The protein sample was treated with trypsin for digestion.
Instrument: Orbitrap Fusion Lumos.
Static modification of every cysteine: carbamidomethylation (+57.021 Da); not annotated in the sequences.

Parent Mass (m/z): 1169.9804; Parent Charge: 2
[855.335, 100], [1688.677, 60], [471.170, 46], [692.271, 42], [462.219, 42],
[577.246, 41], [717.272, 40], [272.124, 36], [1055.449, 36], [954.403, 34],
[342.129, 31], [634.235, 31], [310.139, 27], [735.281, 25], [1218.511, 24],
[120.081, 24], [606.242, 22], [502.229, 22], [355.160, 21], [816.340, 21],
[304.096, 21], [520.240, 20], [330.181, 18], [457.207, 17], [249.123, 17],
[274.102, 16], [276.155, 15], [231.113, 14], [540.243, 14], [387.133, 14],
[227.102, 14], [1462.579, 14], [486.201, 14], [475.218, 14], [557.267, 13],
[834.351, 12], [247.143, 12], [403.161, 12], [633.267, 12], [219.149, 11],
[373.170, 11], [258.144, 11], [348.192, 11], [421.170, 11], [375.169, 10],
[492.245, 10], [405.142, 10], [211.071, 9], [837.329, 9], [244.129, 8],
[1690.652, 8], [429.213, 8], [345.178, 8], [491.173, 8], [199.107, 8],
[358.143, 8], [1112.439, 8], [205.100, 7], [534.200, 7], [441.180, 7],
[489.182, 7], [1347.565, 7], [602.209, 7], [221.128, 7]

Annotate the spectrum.
y2: 276.155
y4: 462.219
y5: 577.246
y6: 692.271
y7: 855.335
y8: 954.403
y9: 1055.449
y10: 1218.511
y11: 1347.565
y12: 1462.579
y14: 1688.677
b3: 272.124
b5: 520.240
y2-H2O: 258.144
y7-H2O: 837.329
b5-H2O: 502.229
b6-H2O: 633.267
a3: 244.129
a5: 492.245
internal-PE-CO: 199.107
internal-VF-CO: 219.149
internal-FT-CO: 221.128
internal-PE: 227.102
internal-FT-H2O: 231.113
internal-VF: 247.143
internal-FT: 249.123
internal-VFT-H2O: 330.181
internal-PED: 342.129
internal-VFT: 348.192
internal-MPE: 358.143
internal-PEDE: 471.170
internal-PEDEY: 634.235
internal-PEDEYT: 735.281
F immonium: 120.081

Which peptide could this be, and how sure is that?
GDVFTMPEDEYTVYDDGEEK (confidence 0.95)

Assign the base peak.
m/z: 855.335 | Ion: y7 | Description: the last 7 residues (YDDGEEK), charge 1+

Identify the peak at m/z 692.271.
The peak at m/z 692.271 belongs to y6, i.e. the last 6 residues (DDGEEK), charge 1+.

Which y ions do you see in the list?
y2, y4, y5, y6, y7, y8, y9, y10, y11, y12 and y14.

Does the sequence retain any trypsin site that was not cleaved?
Zero.